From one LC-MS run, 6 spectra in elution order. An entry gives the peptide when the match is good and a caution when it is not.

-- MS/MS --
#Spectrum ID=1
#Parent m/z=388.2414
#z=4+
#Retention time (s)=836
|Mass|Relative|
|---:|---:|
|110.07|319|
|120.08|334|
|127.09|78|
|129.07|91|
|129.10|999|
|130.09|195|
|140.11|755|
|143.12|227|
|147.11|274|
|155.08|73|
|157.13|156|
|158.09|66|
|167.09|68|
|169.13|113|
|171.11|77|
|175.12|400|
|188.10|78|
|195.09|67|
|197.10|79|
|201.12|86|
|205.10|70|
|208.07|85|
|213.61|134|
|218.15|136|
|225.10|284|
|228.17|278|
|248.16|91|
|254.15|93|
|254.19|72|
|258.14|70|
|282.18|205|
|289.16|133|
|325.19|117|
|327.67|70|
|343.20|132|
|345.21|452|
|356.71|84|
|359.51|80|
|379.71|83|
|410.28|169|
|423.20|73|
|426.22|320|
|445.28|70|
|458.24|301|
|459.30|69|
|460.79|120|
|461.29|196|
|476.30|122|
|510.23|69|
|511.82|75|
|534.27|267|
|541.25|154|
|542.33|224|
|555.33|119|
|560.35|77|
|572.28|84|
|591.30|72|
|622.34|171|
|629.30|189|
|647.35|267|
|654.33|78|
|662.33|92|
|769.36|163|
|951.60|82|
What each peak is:
y1-H2O: 129.10
a2: 228.17
y1: 147.11
y6: 542.33
y1-NH3: 130.09
a1: 157.13
y2: 218.15
y9++: 476.30
y2-NH3: 201.12
y9: 951.60
y5: 445.28
Sequence: K[+56.0262]AGGTKPK[+56.0262]KPVGAAK
Estimated confidence: 15%
Close rivals: K[+56.0262]AGGTKPKK[+56.0262]PVGAAK (15%)
The site of the modification is ambiguous.

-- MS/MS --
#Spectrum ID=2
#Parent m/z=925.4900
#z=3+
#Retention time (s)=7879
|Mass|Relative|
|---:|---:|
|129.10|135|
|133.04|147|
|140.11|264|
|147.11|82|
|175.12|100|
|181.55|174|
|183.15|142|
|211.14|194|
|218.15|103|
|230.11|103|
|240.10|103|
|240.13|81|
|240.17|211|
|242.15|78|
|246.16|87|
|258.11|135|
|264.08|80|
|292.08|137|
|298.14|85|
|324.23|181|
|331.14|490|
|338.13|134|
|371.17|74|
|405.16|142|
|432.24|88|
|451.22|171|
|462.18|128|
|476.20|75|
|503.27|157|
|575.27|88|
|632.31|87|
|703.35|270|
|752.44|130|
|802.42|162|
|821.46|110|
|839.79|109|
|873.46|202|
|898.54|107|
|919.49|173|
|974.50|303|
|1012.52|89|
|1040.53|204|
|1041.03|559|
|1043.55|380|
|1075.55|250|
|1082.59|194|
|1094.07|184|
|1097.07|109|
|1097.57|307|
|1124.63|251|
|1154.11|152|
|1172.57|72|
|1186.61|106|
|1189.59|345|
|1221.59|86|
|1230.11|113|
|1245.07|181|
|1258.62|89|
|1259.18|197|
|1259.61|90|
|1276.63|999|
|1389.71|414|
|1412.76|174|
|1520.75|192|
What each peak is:
y21++: 1041.03
y22++: 1097.57
b10: 1124.63
y25++: 1259.18
int. PLL: 324.23
prec-H2O+++: 919.49
b4-NH3: 451.22
y23++: 1154.11
b2: 258.11
y1-H2O: 129.10
b3-NH3: 338.13
y25+++: 839.79
y10: 898.54
y2: 218.15
a2: 230.11
b2-H2O: 240.10
y20++: 1012.52
int. EPA: 298.14
y1: 147.11
int. GLA: 242.15
Sequence: QEPLLIGSTK[+57.0215]SNMGHPEPASGLAALAK
Estimated confidence: 25%
Close rivals: QEPLLIGSTKSNMGH[+57.0215]PEPASGLAALAK (10%)
The site of the modification is ambiguous.

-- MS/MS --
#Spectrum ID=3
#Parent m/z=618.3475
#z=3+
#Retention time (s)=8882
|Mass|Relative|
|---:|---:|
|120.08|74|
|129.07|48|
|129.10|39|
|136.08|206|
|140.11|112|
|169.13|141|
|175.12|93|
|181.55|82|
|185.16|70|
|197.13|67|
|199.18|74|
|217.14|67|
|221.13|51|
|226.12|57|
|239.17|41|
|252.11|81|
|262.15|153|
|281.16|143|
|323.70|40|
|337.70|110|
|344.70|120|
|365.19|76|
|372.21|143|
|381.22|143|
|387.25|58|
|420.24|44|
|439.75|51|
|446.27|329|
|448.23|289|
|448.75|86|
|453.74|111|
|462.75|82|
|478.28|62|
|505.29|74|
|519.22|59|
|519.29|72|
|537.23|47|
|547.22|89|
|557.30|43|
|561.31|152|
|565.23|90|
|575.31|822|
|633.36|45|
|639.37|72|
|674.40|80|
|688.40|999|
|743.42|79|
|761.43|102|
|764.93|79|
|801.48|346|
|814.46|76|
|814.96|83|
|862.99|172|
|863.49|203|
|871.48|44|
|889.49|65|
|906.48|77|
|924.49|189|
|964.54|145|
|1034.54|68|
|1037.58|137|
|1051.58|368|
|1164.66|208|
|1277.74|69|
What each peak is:
y5: 688.40
y4: 575.31
y8: 1051.58
y6: 801.48
y3: 446.27
int. PVGGH: 448.23
y9: 1164.66
imm Y: 136.08
y15++ iso1: 863.49
y15++: 862.99
y2: 262.15
int. PVGGHI: 561.31
y7: 964.54
int. PV-CO: 169.13
y5++: 344.70
y1: 175.12
y14++ iso1: 814.96
int. GGH: 252.11
y13++: 764.93
int. GGHI: 365.19
y14++: 814.46
y10: 1277.74
b11-H2O: 1034.54
int. PV: 197.13
b10: 889.49
b3: 226.12
b2: 129.07
b10-H2O: 871.48
y4-H2O: 557.30
Sequence: GAPVGGHILSYLLEK[+56.0262]SR
Estimated confidence: 90%
Close rivals: none
Modified residues: propionylation on K15 | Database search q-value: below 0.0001

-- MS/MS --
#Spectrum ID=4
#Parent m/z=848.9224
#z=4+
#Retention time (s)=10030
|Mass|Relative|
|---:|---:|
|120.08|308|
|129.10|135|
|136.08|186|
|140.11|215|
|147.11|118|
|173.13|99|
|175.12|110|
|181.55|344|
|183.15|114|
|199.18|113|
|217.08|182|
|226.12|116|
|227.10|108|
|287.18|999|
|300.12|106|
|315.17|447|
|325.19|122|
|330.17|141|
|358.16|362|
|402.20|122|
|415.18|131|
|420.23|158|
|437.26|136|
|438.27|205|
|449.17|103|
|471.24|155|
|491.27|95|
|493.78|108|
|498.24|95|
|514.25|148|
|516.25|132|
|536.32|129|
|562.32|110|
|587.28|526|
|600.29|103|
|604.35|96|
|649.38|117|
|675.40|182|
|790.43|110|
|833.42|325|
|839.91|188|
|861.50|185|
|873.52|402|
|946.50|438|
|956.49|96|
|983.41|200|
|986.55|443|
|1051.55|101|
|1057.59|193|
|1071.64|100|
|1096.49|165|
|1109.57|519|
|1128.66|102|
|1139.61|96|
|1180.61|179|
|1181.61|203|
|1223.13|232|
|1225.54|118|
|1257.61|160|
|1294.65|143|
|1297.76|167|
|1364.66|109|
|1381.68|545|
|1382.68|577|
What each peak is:
imm F: 120.08
y8: 861.50
b2: 217.08
y6: 675.40
y1-H2O: 129.10
y10++: 536.32
y1: 147.11
y5: 562.32
b4: 449.17
y11: 1128.66
y10: 1071.64
Sequence: SEMTPEELQK[+56.0262]REEEEFNTGPLSVLTQSVK as its M+1 isotope
Estimated confidence: 40%
Close rivals: none

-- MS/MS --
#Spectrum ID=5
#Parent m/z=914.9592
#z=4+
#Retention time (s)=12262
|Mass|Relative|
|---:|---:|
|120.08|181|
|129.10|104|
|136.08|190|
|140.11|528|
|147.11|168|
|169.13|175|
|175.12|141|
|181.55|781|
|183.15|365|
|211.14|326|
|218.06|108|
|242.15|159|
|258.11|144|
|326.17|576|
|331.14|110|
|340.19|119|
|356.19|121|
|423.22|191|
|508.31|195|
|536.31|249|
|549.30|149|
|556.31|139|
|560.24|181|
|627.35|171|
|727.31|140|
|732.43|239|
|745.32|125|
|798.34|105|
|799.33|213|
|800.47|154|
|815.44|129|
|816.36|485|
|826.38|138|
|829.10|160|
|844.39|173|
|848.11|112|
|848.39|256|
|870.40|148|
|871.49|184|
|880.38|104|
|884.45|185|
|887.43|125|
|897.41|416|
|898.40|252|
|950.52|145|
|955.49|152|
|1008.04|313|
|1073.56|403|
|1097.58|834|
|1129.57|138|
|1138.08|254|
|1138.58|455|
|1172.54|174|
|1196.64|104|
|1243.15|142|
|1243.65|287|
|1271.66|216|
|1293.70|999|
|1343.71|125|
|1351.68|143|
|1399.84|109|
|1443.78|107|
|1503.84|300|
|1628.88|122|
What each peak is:
y30+++: 1138.58
y19++: 1073.56
y18++: 1008.04
y22++ iso1: 1243.65
y20++: 1138.08
y23++: 1271.66
b8: 884.45
y15++: 871.49
b11: 1172.54
b6: 627.35
y1: 147.11
y22+++: 829.10
b9: 955.49
y17++: 950.52
y24++: 1351.68
y22++: 1243.15
b5: 556.31
y20-NH3++: 1129.57
y11: 1343.71
y14: 1628.88
int. QNL: 356.19
int. PLE: 340.19
y23+++: 848.11
y1-H2O: 129.10
Sequence: TAAQK[+56.0262]AQEAC[+57.0215]GPLEMDSALSVVQNLEKDLQEVK
Estimated confidence: 35%
Close rivals: none

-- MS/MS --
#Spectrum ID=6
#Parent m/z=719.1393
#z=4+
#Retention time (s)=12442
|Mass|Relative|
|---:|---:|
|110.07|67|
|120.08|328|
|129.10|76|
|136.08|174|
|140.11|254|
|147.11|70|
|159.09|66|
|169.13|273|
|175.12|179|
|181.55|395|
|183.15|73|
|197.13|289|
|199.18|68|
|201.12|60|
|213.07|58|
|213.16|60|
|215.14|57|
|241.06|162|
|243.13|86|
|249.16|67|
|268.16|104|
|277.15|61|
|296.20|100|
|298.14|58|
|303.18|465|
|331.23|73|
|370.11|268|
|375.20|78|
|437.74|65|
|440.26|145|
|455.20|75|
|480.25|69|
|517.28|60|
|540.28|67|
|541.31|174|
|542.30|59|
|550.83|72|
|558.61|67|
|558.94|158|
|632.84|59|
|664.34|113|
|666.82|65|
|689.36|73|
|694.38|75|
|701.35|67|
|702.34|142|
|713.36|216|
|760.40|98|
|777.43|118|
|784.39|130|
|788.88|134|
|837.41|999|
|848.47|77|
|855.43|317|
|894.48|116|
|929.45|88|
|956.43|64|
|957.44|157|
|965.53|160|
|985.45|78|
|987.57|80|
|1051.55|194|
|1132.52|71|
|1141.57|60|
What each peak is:
imm F: 120.08
y9: 855.43
y7: 713.36
y11: 1051.55
y1: 175.12
y5: 541.31
imm Y: 136.08
y4: 440.26
y8: 784.39
b6: 777.43
b5: 664.34
int. PVA: 268.16
b6-NH3: 760.40
b8: 987.57
int. NFL: 375.20
b9++: 550.83
b7++: 437.74
b4: 517.28
Sequence: FAK[+56.0262]NFLPILFNLYGQPVAAGDTPAPR
Estimated confidence: 80%
Close rivals: none

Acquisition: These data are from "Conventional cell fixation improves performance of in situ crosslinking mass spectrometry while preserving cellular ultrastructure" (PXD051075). The study covers Escherichia coli and Homo sapiens. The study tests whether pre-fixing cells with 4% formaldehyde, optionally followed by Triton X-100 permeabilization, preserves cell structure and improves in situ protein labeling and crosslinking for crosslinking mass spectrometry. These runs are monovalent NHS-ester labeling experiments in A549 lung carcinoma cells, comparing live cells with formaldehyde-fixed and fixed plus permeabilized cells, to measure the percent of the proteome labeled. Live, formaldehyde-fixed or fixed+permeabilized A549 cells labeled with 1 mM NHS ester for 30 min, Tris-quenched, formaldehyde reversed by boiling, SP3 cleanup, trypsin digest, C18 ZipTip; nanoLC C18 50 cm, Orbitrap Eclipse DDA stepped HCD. Recorded for this sample: strain: A549; material: cells; treatment: 4% formaldehyde fixation; dose: 1 mM labeling reagent; time: 30 min labeling; medium: Ham's F-12K with 10% FBS. Protease used: trypsin. The instrument was Orbitrap Eclipse, and the fragmentation method was HCD.